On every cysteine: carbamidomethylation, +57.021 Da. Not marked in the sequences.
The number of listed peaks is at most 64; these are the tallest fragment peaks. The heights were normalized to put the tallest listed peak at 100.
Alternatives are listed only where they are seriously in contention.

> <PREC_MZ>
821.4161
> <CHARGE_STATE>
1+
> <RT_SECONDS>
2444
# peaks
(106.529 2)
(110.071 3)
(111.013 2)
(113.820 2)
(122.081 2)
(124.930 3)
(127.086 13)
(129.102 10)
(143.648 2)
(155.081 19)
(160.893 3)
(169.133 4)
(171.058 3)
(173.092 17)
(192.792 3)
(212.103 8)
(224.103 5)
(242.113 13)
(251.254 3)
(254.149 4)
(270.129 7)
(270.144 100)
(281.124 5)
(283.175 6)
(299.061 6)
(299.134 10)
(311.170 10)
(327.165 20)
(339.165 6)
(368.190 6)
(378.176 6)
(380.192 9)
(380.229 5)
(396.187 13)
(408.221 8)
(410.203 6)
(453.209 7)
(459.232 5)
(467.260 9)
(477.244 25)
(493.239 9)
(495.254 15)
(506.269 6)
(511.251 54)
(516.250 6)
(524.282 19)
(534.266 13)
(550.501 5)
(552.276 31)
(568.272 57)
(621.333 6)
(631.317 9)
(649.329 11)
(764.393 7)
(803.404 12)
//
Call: GPVGPSGPPG
Match probability: 0.99
Mods: none
Calculated monoisotopic mass: 820.4079 Da
Precursor mass error: +1.1 ppm
Cleavages seen: 8 of 9
Protein: Collagen alpha-1(III) chain (COL3A1, P02461)
Position in protein: 1140-1149
Protein's organism: Homo sapiens
Precursor neutral mass: 820.409 Da
Stretches of unproven order: P9-G10
Fragment annotation: 270.14 -> y(3); 568.27 -> y(7); 511.25 -> y(6); 552.28 -> b(7); 477.24 -> b(6)-H2O; 327.17 -> y(4); 155.08 -> b(2); 524.28 -> a(7); 173.09 -> y(2); 495.25 -> b(6); 396.19 -> y(5)-H2O; 534.27 -> b(7)-H2O; 242.11 -> internal GPS; 127.09 -> a(2); 803.40 -> precursor-H2O; 649.33 -> b(8); 299.13 -> internal GPSG; 311.17 -> b(4); 493.24 -> y(6)-H2O; 631.32 -> b(8)-H2O; 467.26 -> a(6); 408.22 -> b(5); 764.39 -> y(9); 621.33 -> a(8); 283.18 -> a(4); 339.17 -> internal PSGP; 224.10 -> internal GPS-H2O; 380.23 -> a(5); 254.15 -> b(3)

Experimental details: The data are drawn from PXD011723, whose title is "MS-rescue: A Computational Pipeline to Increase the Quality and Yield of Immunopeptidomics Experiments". The sample was taken from Homo sapiens. The sample: strain: Jurkat; material: cells; health: T-cell acute lymphoblastic leukemia; treatment: lysis with sodium deoxycholate; dose: 0.25% (w/v); extract: HLA class I immunoprecipitation (W6/32); fraction: pooled odd fractions. These peptides were analyzed without prior protease digestion. Data acquired on Orbitrap Fusion Lumos.